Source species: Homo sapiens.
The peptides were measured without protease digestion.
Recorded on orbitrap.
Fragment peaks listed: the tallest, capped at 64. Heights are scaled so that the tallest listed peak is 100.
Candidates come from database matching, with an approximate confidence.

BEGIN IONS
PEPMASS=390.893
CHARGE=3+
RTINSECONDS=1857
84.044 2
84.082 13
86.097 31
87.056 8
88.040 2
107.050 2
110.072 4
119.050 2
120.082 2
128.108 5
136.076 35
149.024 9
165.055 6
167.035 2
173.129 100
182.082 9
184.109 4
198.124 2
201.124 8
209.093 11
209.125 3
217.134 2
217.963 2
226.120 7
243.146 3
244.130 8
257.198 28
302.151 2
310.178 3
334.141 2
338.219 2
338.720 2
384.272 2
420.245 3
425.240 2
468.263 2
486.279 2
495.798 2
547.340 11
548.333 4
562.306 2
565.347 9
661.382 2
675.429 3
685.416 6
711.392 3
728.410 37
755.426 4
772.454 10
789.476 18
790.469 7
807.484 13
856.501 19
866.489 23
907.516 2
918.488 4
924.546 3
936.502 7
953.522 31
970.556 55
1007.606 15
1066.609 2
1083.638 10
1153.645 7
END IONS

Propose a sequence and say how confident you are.
SINKYRVKY 99%

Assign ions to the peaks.
- 84.082: K-NH3 immonium
- 86.097: L/I immonium
- 87.056: N immonium
- 136.076: Y immonium
- 173.129: a2
- 182.082: y1
- 201.124: b2
- 243.146: internal NK
- 310.178: y2
- 384.272: internal RVK
- 420.245: y6-NH3++
- 547.340: y4-H2O
- 565.347: y4
- 711.392: y5-NH3
- 728.410: y5
- 856.501: y6
- 953.522: y7-NH3
- 970.556: y7
- 1066.609: y8-NH3
- 1083.638: y8

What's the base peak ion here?
m/z 173.129 is identified as a2, representing the first 2 residues (SI), charge 1+, minus CO.

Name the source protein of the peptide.
Paired amphipathic helix protein Sin3a (SIN3A, Q96ST3), residues 1258 to 1266.

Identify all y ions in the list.
y1, y2, y4, y5, y6, y7 and y8.